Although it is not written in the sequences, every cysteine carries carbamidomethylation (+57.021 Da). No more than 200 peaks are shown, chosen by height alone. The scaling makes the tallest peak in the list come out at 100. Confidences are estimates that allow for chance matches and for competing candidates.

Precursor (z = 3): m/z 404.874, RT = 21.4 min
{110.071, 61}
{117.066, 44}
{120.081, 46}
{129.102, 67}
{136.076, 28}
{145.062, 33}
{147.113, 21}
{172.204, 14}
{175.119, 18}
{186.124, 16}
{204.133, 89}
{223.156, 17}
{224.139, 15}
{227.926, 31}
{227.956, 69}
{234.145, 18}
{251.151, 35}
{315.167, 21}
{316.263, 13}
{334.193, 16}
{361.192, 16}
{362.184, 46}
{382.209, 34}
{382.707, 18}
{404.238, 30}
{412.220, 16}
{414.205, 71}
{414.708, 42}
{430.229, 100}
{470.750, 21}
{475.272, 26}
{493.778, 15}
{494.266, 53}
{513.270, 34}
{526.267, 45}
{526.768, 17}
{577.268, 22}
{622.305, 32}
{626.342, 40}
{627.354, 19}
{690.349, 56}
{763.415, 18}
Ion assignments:
147.113: y1 +K
204.133: y2 +G
430.229: y4 +PE
577.268: y5 +M(ox)
690.349: y6 +L
414.205: y7++ +H
470.750: y8++ +L
145.062: b2 +GS
129.102: y1-H2O
186.124: y2-H2O
315.167: y3-H2O
412.220: y4-H2O
513.270: y5-CH4SO
382.209: y7-CH4SO++
526.267: y9-NH3++
117.066: a2
223.156: int LH-CO
251.151: int LH
110.071: imm(H)
382.707: y7-CH4SO++ isotope
414.708: y7++ isotope
526.768: y9-NH3++ isotope
First choice: GSQLHLM(ox)PEGK
Estimated probability: 99%
Lower-ranked matches: n/a
Modifications: oxidation on M7
Chemical formula: C51H85N15O17S
Calculated monoisotopic mass: 1211.5969 Da
Explained intensity: 61%
Protein match: Valacyclovir hydrolase isoform X3 (Bphl, A0AAX6PBW3)
Protein positions: 260-270
Taxon: Heterocephalus glaber
Measured neutral mass: 1211.600 Da
Order not fixed by the main ion series: G1-S2, P8-E9

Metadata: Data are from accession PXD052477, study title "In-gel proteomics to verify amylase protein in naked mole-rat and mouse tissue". The study covers Mus musculus and Heterocephalus glaber. Experimental condition: extract: in-gel tryptic digest. The digestion used trypsin. How were the spectra acquired? On Orbitrap Exploris 480, using HCD.